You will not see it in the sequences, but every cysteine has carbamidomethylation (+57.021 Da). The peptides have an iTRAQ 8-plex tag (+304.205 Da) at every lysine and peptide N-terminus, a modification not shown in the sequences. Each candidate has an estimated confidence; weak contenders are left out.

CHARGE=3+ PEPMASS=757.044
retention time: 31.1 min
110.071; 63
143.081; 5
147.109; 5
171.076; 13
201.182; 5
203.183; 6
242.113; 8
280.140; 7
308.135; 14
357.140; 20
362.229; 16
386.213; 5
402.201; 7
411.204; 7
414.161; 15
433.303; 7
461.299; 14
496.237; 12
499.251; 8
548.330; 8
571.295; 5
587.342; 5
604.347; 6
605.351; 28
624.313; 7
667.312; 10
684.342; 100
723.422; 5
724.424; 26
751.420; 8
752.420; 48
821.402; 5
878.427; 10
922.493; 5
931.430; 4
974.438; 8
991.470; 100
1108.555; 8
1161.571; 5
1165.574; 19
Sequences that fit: {"GVSGFP[Oxidation]GADGIP[Oxidation]GHP[Oxidation]GQGGPR": "75%", "another sequence or form": "25%"}
Neutral mass: 2268.110 Da
Peak assignments: 110.071 imm. H | 143.081 int(P[Oxidation]G-CO) | 171.076 int(P[Oxidation]G) | 242.113 int(P[Oxidation]GA) | 308.135 int(P[Oxidation]GH) | 357.140 int(P[Oxidation]GAD) | 362.229 b1 | 386.213 y4 | 411.204 y8 2+ | 414.161 int(P[Oxidation]GADG) | 433.303 a2 | 461.299 b2 | 496.237 y10 2+ | 548.330 b3 | 571.295 y6 | 587.342 b4-H2O | 605.351 b4 | 667.312 y7-NH3 | 684.342 y7 | 724.424 a5 | 752.420 b5 | 821.402 y8 | 878.427 y9 | 922.493 b7 | 974.438 y10-NH3 | 991.470 y10 | 1108.555 b9 | 1161.571 y12 | 1165.574 b10

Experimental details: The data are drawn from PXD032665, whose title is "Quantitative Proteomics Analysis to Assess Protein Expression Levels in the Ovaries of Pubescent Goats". The sample analysed here came from Capra hircus. Cleavage enzyme: trypsin. The peptides were measured on Q Exactive HF.